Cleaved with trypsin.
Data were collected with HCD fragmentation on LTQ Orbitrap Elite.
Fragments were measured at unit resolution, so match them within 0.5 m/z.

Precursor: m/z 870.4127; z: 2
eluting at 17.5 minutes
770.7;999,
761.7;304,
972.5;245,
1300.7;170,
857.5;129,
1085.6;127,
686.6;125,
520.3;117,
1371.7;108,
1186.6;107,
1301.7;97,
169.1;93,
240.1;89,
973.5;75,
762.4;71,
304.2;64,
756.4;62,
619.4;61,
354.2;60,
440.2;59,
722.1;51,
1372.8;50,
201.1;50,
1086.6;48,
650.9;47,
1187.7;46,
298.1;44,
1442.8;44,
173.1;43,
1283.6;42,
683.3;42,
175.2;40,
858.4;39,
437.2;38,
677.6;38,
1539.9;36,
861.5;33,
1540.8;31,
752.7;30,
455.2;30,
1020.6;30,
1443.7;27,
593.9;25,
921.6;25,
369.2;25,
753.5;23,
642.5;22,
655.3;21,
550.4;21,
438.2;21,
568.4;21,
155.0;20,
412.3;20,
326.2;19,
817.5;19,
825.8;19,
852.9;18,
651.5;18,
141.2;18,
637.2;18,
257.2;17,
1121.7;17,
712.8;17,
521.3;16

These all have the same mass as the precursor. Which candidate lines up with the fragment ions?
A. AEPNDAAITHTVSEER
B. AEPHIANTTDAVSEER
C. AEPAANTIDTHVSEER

It's C: AEPAANTIDTHVSEER.

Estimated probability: 0.99
Annotation: 770.7 [y14 2+], 761.7 [y14-H2O 2+], 972.5 [y8], 1300.7 [y11], 857.5 [y7], 1085.6 [y9], 686.6 [y12 2+], 520.3 [y4], 1371.7 [y12], 1186.6 [y10], 1301.7 [y11 isotope], 973.5 [y8 isotope], 304.2 [y2], 756.4 [y6], 619.4 [y5], 440.2 [b5], 722.1 [y13 2+], 1372.8 [y12 isotope], 201.1 [b2], 1086.6 [y9 isotope], 650.9 [y11 2+], 1187.7 [y10 isotope], 298.1 [b3], 1442.8 [y13], 173.1 [a2], 1283.6 [y11-NH3], 175.2 [y1], 858.4 [y7 isotope], 1539.9 [y14], 861.5 [parent-H2O 2+], 1540.8 [y14 isotope], 1443.7 [y13 isotope], 593.9 [y10 2+], 369.2 [b4], 655.3 [b7], 412.3 [a5], 521.3 [y4 isotope]